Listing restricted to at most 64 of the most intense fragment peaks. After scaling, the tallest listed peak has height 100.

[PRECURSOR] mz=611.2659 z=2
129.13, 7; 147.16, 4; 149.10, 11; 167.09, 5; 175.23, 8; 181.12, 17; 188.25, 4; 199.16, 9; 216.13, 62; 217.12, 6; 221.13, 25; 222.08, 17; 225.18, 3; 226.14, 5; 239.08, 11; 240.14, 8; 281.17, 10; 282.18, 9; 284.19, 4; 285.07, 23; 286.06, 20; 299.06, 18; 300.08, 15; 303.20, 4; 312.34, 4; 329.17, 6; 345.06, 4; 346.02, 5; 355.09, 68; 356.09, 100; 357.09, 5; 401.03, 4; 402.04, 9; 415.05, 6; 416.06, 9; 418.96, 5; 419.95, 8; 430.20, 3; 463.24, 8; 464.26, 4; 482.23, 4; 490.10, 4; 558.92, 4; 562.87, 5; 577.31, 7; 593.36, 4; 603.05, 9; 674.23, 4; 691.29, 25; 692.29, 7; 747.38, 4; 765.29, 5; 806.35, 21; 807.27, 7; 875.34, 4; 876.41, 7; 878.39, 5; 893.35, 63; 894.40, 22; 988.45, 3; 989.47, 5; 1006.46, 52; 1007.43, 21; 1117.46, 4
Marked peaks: 129.13: y1-H2O, 147.16: y1, 188.25: a2, 199.16: b2-NH3, 216.13: b2, 303.20: y2, 329.17: b3, 463.24: y3, 577.31: y4, 603.05: parent-NH3++, 674.23: y5-NH3, 691.29: y5, 692.29: y5 M+1, 806.35: y6, 807.27: y6 M+1, 875.34: y7-H2O, 876.41: y7-NH3, 893.35: y7, 894.40: y7 M+1, 988.45: y8-H2O, 989.47: y8-NH3, 1006.46: y8, 1007.43: y8 M+1, 1117.46: y9-NH3
Peptide call: SQLSDNNC(cam)RQ (secure)
Molecular formula: C45H76N18O20S
Theoretical neutral mass: 1220.5204 Da
Explained intensity: 43%
Bonds covered: 8 of 9
Precursor neutral mass: 1220.517 Da
Cleavage: one end was not made by the enzyme
Order not shown by the fragments: S1-Q2

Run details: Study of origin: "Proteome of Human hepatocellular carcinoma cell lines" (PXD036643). The sample is from Homo sapiens. Conditions of this sample: run type: fraction series; strain: HCCLM3; material: cultured cells; health: hepatocellular carcinoma; medium: DMEM with 10% fetal bovine serum; extract: whole-cell lysate tryptic peptides, high-pH reversed-phase fractionated; fraction: 1. The protease here was trypsin. The spectra come from Q Exactive HF, and fragmentation was by HCD. Fragments were measured at unit resolution, so match them within 0.5 m/z.